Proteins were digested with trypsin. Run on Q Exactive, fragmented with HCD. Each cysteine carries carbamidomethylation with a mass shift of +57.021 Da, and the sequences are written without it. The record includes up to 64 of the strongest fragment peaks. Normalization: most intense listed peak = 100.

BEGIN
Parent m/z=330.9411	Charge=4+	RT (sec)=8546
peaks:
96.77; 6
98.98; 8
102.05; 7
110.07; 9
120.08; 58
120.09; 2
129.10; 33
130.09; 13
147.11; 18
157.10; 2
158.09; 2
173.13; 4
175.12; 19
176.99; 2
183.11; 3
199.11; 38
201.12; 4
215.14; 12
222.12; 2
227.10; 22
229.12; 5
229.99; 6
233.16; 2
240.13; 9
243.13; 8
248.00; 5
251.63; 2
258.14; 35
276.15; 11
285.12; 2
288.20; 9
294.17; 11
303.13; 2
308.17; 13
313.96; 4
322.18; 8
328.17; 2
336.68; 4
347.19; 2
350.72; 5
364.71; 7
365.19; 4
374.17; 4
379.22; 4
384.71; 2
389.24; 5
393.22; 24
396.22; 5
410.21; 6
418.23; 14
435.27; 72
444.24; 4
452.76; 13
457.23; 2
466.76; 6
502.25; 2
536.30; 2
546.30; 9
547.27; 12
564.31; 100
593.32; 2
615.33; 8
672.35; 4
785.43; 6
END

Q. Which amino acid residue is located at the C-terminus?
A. Lysine, symbol K.

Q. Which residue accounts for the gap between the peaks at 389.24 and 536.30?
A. It works out to 147.06, which fits phenylalanine (F) (residue mass 147.07).

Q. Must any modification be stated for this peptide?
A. No modification to report.

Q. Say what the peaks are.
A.
147.11,y1 +K
276.15,y2 +E
389.24,y3 +L
536.30,y4 +F
593.32,y5 +G
365.19,b3 +LNH
615.33,b5 +LH
308.17,b5++
364.71,b6++ +L
785.43,b7 +G
393.22,b7++
466.76,b8++ +F
129.10,y1-H2O
130.09,y1-NH3
258.14,y2-H2O
384.71,b7-NH3++
502.25,NHLH internal
102.05,imm E
110.07,imm H
120.08,imm F

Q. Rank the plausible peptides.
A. LNHLHLGFLEK, probability 99%

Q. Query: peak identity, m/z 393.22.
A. The signal at m/z 393.22 corresponds to b7++, namely the first 7 residues (LNHLHLG), charge 2+.